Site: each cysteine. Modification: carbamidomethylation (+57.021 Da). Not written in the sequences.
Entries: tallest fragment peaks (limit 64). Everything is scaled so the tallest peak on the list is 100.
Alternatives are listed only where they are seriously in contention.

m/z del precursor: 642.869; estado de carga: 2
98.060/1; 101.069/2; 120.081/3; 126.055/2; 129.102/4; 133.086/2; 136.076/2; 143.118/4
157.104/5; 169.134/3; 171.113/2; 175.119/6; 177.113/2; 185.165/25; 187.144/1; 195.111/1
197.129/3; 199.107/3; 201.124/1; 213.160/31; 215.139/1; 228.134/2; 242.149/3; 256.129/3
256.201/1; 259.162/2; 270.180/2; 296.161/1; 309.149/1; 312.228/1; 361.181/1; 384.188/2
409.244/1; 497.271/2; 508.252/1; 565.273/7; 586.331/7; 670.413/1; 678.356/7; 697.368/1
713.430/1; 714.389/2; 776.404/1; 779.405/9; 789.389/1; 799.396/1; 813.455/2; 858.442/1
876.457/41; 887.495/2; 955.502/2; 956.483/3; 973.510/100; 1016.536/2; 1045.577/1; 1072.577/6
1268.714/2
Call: VIVPPTLGFGER 99%
Modifications: none; Molecular formula: C60H97N15O16; Neutral mass: 1283.723 Da; Residues whose order the peaks leave open: V1-I2, G10-E11
What each peak is: y1 175.119, y3 361.181, y4 508.252, y5 565.273, y6 678.356, y7 779.405, y8 876.457, y9 973.510, y10 1072.577, b2 213.160, b3 312.228, y8-18 858.442, y9-18 955.502, y9-17 956.483, a2 185.165, LG-28 internal 143.118, VP-28 internal 169.134, LG internal 171.113, TL-28 internal 187.144, PP internal 195.111, VP internal 197.129, PT internal 199.107, TL internal 215.139, PPT internal 296.161, PPTL internal 409.244, Imm-F 120.081

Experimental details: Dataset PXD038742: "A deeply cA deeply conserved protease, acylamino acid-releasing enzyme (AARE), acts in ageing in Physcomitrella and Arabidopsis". Protonema extracts; anti-GFP (GFP-Trap) immunoprecipitation of Citrine-tagged AARE; SDS-PAGE band excision or on-bead trypsin digestion, C18 StageTips; nanoLC-MS/MS on Orbitrap Q Exactive Plus; Mascot and MaxQuant label-free quantification. The sample: organism: Physcomitrella patens. The proteins were cleaved with trypsin.